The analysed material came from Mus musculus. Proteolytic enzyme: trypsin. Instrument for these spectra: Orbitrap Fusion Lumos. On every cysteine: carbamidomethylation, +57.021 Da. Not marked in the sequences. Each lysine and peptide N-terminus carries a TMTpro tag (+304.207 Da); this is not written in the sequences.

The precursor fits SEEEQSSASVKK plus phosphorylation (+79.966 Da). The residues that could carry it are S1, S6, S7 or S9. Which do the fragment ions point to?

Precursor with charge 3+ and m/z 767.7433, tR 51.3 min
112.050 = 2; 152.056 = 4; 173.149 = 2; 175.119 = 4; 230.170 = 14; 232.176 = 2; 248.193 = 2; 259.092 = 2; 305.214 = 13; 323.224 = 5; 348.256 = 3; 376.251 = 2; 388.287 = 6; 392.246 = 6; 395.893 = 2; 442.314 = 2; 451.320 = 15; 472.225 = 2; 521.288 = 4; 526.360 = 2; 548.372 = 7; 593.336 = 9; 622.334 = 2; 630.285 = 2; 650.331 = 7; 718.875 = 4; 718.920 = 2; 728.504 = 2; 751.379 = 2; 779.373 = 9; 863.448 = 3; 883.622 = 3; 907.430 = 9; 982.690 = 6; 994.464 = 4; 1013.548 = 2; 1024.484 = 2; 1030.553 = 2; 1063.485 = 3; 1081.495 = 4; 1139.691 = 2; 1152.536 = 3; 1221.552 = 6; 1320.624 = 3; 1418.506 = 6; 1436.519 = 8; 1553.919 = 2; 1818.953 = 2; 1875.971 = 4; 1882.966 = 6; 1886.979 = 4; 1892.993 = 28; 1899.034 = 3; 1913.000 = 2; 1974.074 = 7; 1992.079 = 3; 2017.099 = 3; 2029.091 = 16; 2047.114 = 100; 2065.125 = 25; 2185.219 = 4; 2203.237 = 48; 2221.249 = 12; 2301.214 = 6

The modification sits at S9, so the peptide is SEEEQSSAS[Phospho]VKK. Looking at b7 at 1081.495 and b8 at 1152.536, the match is with S9, not with S7. Ion(s) b6 at 994.464, b7 at 1081.495 and b8 at 1152.536: match for S9, no match for S6. Ion evidence (b3 at 650.331, b4 at 779.373 and b5 at 907.430) fits S9, not S1.

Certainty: very high
Fragment assignments: 451.32 is y1 | 305.21 is intact tag | 907.43 is b5 | 779.37 is b4 | 650.33 is b3 | 2301.21 is precursor | 982.69 is y3 | 1221.55 is b9-H3PO4 | 392.25 is b1 | 521.29 is b2 | 994.46 is b6 | 1081.50 is b7 | 883.62 is y2 | 1063.49 is b7-H2O | 1320.62 is b10-H3PO4 | 1152.54 is b8 | 442.31 is y2++ | 1553.92 is y9-H3PO4 | 526.36 is y4-H3PO4++ | 622.33 is a3 | 751.38 is a4